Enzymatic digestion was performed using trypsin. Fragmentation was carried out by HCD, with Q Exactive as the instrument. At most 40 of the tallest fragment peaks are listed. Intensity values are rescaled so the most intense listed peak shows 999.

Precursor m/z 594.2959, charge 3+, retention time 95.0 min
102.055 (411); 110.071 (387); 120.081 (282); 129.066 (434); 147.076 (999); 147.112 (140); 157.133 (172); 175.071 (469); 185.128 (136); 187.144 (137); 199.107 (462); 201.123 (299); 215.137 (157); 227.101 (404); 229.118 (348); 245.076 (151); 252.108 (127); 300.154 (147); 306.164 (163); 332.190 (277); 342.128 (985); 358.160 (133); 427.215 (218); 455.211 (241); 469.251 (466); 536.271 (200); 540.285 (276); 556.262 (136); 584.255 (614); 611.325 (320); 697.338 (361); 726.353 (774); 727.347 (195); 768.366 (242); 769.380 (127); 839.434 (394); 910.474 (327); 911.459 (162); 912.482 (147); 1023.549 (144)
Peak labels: [(147.112, "y1"), (332.190, "y3"), (469.251, "y4"), (540.285, "y5"), (611.325, "y6"), (306.164, "y6++"), (726.353, "y7"), (839.434, "y8"), (910.474, "y9"), (1023.549, "y10"), (536.271, "y15+++"), (175.071, "b2"), (201.123, "y2-NH3"), (147.076, "a2"), (157.133, "int. LA-CO"), (185.128, "int. LA"), (199.107, "int. PE-CO"), (227.101, "int. PE"), (229.118, "int. DI"), (245.076, "int. ED"), (252.108, "int. HN"), (300.154, "int. ALD"), (342.128, "int. PED"), (358.160, "int. EDI"), (455.211, "int. PEDI"), (584.255, "int. PEDIE"), (697.338, "int. PEDIEL"), (102.055, "immonium E"), (110.071, "immonium H")]
Putative peptide: SSPEDIELALDAAHNAK
Posterior probability: 99%
Modifications: none | Intensity explained: 82% | Backbone bonds with an ion: 10 of 16 | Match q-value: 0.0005